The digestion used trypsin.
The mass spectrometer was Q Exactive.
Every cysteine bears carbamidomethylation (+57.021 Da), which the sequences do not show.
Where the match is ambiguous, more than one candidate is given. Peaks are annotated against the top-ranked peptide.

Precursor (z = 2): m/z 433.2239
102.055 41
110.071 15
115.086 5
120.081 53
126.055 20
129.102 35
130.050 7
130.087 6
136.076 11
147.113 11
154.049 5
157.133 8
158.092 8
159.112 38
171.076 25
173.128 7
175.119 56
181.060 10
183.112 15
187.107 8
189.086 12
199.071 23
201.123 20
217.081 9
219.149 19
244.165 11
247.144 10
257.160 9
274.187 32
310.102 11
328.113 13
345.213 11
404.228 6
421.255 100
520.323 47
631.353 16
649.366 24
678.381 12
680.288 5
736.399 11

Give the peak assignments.
175.119 -> y1, 274.187 -> y2, 421.255 -> y3, 520.323 -> y4, 649.366 -> y5, 736.399 -> y6, 217.081 -> b2, 158.092 -> y1-NH3, 257.160 -> y2-NH3, 404.228 -> y3-NH3, 631.353 -> y5-H2O, 199.071 -> b2-H2O, 328.113 -> b3-H2O, 102.055 -> a1, 189.086 -> a2, 219.149 -> VF-CO internal, 247.144 -> VF internal, 120.081 -> Imm-F

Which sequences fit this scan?
ESEVFVR [confident, 99%]

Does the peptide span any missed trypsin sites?
It has none.